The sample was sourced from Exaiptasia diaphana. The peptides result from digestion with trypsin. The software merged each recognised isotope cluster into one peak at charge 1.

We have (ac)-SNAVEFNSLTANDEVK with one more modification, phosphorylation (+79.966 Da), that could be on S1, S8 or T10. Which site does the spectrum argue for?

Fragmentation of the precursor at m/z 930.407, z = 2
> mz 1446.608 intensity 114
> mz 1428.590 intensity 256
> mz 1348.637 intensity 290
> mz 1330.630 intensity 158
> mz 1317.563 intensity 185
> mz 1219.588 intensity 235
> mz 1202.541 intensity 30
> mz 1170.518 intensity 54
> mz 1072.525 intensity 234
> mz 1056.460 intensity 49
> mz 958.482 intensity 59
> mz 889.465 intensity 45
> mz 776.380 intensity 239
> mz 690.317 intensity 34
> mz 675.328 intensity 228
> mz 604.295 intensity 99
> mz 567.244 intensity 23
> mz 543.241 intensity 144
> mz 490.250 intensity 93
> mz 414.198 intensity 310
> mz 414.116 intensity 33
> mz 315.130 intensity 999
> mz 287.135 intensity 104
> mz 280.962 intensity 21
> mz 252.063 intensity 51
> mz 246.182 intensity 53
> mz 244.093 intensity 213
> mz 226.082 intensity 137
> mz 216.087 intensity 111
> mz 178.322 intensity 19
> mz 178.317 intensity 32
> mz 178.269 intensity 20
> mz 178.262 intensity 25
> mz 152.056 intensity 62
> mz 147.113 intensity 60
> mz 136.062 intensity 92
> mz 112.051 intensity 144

Result: site S8, (ac)-SNAVEFNS(ph)LTANDEVK. The modification must be on S8, not on T10, to fit y7 at 776.380 and y8 at 889.465. Modification at S8 explains b2 at 244.093, b3 at 315.130 and b4 at 414.198; modification at S1 does not.

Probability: 0.99
Explained peaks: 147.113 -> y1; 226.082 -> b2-18; 244.093 -> b2; 246.182 -> y2; 287.135 -> a3; 315.130 -> b3; 414.198 -> b4; 490.250 -> y4; 543.241 -> b5; 604.295 -> y5; 675.328 -> y6; 690.317 -> b6; 776.380 -> y7; 889.465 -> y8; 958.482 -> y9-98; 1056.460 -> y9; 1072.525 -> y10-98; 1170.518 -> y10; 1219.588 -> y11-98; 1317.563 -> y11; 1348.637 -> y12-98; 1428.590 -> y12-18; 1446.608 -> y12